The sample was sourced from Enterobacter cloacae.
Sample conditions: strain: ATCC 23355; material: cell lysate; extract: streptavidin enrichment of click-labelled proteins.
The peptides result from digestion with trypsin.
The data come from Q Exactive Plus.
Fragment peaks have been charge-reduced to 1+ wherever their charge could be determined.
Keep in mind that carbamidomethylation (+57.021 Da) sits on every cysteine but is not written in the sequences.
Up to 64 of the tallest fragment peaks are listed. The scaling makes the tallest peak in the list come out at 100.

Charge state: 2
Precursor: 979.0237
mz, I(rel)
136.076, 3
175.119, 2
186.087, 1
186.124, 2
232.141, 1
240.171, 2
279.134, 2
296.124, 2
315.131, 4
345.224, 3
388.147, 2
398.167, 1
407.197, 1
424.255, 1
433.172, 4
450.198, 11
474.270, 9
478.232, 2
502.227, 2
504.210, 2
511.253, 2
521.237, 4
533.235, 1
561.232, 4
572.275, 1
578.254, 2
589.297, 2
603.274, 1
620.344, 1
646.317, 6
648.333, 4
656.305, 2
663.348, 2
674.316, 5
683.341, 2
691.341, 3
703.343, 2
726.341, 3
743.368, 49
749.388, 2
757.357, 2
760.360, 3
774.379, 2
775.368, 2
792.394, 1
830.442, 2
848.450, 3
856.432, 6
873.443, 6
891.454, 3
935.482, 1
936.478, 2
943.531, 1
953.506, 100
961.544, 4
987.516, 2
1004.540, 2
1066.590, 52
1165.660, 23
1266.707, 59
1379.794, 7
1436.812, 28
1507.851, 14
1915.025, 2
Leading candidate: YDK[+43.0058]AGITVLPIPGDELGR
Confidence: 85%
Also possible: none close
PTMs: carbamylation on K3; Share of listed intensity explained: 86%
Fragment matches:
175.119	y1
232.141	y2
345.224	y3
474.270	y4
589.297	y5
646.317	y6
743.368	y7
953.506	y9
1066.590	y10
1165.660	y11
1266.707	y12
1379.794	y13
1436.812	y14
1507.851	y15
450.198	b3
521.237	b4
578.254	b5
691.341	b6
792.394	b7
891.454	b8
1004.540	b9
726.341	y7-NH3
936.478	y9-NH3
433.172	b3-NH3
504.210	b4-NH3
561.232	b5-NH3
674.316	b6-NH3
774.379	b7-H2O
775.368	b7-NH3
873.443	b8-H2O
987.516	b9-NH3
663.348	a6
136.076	Imm-Y